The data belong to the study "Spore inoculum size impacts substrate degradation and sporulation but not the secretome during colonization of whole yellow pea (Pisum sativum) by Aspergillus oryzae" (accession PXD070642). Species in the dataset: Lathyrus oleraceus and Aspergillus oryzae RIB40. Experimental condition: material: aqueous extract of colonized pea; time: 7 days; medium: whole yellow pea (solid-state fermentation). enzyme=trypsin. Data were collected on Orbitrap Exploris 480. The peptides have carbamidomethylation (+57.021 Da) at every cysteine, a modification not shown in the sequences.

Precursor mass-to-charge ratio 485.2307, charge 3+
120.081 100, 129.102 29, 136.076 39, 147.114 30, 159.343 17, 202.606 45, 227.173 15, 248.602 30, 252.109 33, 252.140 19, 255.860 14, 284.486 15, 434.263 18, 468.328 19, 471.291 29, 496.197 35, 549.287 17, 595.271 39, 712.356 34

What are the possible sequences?
HNPM(ox)VFYDSVTK
Estimated confidence: very strong
Lower-ranked matches: none found

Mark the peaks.
120.08 F immonium, 129.10 y1-H2O+, 136.08 Y immonium, 147.11 y1+, 248.60 b4++, 252.11 b2+, 434.26 y4+, 496.20 b4+, 549.29 y5+, 595.27 b5+, 712.36 y6+

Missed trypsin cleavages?
Count: 0.

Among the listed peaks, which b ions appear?
b2, b4 and b5.

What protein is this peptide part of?
Acid phosphatase (AO090011000300, Q2U0U6, Aspergillus oryzae), residues 167 to 178.

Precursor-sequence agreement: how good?
Theoretical m/z = 485.2309, thus error = -0.3 ppm.